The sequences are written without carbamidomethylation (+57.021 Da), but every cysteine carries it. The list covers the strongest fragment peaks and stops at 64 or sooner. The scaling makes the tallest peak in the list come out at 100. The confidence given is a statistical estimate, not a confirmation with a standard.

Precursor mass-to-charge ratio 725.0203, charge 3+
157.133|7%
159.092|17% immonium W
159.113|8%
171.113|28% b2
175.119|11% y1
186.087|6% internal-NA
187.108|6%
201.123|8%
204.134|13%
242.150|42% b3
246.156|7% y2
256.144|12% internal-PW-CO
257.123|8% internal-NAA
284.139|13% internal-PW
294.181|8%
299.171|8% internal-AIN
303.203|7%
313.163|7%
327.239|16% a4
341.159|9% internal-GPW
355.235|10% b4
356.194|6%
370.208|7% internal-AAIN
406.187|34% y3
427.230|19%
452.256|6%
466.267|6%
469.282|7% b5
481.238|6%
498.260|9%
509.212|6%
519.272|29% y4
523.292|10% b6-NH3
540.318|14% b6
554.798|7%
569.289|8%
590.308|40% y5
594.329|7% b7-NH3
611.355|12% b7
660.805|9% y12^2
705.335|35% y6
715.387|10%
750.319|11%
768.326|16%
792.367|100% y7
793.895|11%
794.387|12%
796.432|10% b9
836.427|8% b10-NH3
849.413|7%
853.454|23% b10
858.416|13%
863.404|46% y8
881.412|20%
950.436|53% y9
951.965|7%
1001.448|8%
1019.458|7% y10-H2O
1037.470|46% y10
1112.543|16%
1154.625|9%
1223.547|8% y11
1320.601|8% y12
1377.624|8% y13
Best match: VAAINAAGQGPWSSASDAICAR [secure]
Modified residues: only the fixed ones | Elemental formula: C91H145N29O31S | Calculated mass: 2172.0382 Da | Mass error: +0.4 ppm | Explained intensity: 72% | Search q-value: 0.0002 | Protein match: non-specific serine/threonine protein kinase (PSYICH_LOCUS4557, A0A9P0CR31) | Position in protein: 6786-6807 | Species: Psylliodes chrysocephalus | Stretches of unproven order: V1-A2, G8-Q9

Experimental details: In terms of species, the sample is from Psylliodes chrysocephalus. Experimental condition: material: whole body, adult females (pool of 4). Peptides were produced with trypsin as the protease. Instrument: Q Exactive, HCD.